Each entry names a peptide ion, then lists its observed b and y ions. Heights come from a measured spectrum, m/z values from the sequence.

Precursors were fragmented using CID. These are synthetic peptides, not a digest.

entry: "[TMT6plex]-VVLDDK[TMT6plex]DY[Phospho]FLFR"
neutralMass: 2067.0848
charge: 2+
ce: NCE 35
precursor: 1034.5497
mz: [322.1874, 329.2386, 428.3070, 435.2714, 541.3911, 582.3398, 622.3685, 649.3308, 656.4180, 706.8443, 764.3577, 771.4450, 817.4176, 820.8998, 825.3695, 870.4340, 873.9596, 940.3964, 947.4938, 1128.7029, 1243.7299, 1297.6543, 1412.6813, 1486.7595, 1527.7083, 1633.8279, 1640.7922, 1739.8607, 1746.9120, 1893.9803]
abundance: [0.02, 0.14, 0.13, 0.01, 0.13, 0.07, 0.11, 0.09, 0.89, 0.11, 0.13, 0.95, 0.05, 0.11, 1.00, 0.25, 0.21, 0.32, 0.45, 0.15, 0.72, 0.80, 0.68, 0.06, 0.10, 0.02, 0.10, 0.05, 0.04, 0.09]
ion: ["y2", "b1", "b2", "y3", "b3", "y4", "b7^2", "y7^2", "b4", "y8^2", "y9^2", "b5", "b9^2", "y10^2", "y5", "y11^2", "b10^2", "y6", "b11^2", "b6", "b7", "y7", "y8", "b8", "y9", "b9", "y10", "y11", "b10", "b11"]

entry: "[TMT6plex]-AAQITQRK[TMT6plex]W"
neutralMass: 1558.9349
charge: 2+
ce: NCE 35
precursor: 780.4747
mz: [301.2073, 372.2444, 500.3030, 530.8269, 562.3550, 594.8561, 613.3871, 630.3747, 678.4298, 714.4348, 718.4562, 842.4933, 846.5147, 947.5624, 998.5944, 1060.6465, 1188.7051, 1259.7422]
abundance: [0.40, 0.37, 0.83, 0.10, 0.43, 0.13, 0.53, 0.30, 1.00, 0.27, 0.33, 0.17, 0.30, 0.63, 0.37, 0.53, 0.40, 0.60]
ion: ["b1", "b2", "b3", "y6^2", "y2", "y7^2", "b4", "y8^2", "b8^2", "b5", "y3", "b6", "y4", "y5", "b7", "y6", "y7", "y8"]

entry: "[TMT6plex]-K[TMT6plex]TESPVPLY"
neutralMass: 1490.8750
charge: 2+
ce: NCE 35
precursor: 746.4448
mz: [295.1652, 392.2180, 452.7788, 501.3052, 550.8394, 587.4281, 588.3392, 599.3658, 655.9078, 675.3712, 817.5184, 904.5504, 905.4615, 1100.6716]
abundance: [0.02, 0.28, 0.06, 0.04, 1.00, 0.03, 0.02, 0.15, 0.77, 0.03, 0.08, 0.10, 0.03, 0.86]
ion: ["y2", "y3", "b4^2", "b5^2", "b6^2", "b1", "y5", "b7^2", "b8^2", "y6", "b3", "b4", "y8", "b6"]

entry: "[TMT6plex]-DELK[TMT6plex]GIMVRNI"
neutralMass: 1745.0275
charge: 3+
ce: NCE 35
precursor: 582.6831
mz: [345.1971, 472.7945, 474.2397, 501.3144, 557.8472, 623.3675, 632.3549, 636.9048, 672.9017, 701.4261, 802.4604]
abundance: [0.28, 0.22, 0.17, 1.00, 0.50, 0.50, 0.11, 0.39, 0.33, 0.39, 0.11]
ion: ["b1", "b4^2", "b2", "y4", "b6^2", "b7^2", "y5", "y9^2", "b8^2", "y10^2", "y7"]

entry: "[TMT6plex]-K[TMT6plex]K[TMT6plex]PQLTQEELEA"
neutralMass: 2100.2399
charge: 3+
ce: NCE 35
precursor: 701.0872
mz: [472.8466, 585.4023, 641.9443, 692.4682, 756.4975, 821.0187, 885.5400, 942.0821, 1006.6034]
abundance: [0.08, 0.08, 0.06, 0.03, 0.14, 0.22, 1.00, 0.75, 0.06]
ion: ["b2^2", "b4^2", "b5^2", "b6^2", "b7^2", "b8^2", "b9^2", "b10^2", "b11^2"]

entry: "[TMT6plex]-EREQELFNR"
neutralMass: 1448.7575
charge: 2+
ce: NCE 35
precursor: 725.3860
mz: [359.2128, 386.7112, 436.2303, 451.2325, 468.2327, 507.7745, 515.3139, 546.2833, 549.3143, 581.3087, 638.3302, 644.3565, 678.3569, 772.4151, 806.4155, 901.4577, 935.4581, 1014.5417, 1091.5592, 1161.6101, 1275.6531]
abundance: [0.18, 0.06, 0.06, 0.04, 0.02, 0.08, 0.16, 0.78, 1.00, 0.12, 0.45, 0.35, 0.12, 0.18, 0.37, 0.78, 0.33, 0.10, 0.12, 0.14, 0.53]
ion: ["b1", "b4^2", "y3", "b5^2", "y7^2", "b6^2", "b2", "y8^2", "y4", "b7^2", "b8^2", "b3", "y5", "b4", "y6", "b5", "y7", "b6", "y8", "b7", "b8"]

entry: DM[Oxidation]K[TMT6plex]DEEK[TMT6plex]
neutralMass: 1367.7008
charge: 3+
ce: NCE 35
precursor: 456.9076
mz: [253.1628, 263.0696, 310.6674, 317.6841, 368.1809, 375.1976, 376.2757, 432.7021, 497.2234, 505.3183, 553.8265, 620.3275, 634.3609, 735.3544, 749.3879]
abundance: [0.01, 0.18, 0.25, 0.03, 0.49, 0.07, 0.67, 1.00, 0.42, 0.84, 0.58, 0.07, 0.14, 0.04, 0.08]
ion: ["y2^2", "b2", "b3^2", "y3^2", "b4^2", "y4^2", "y1", "b5^2", "b6^2", "y2", "y5^2", "b3", "y3", "b4", "y4"]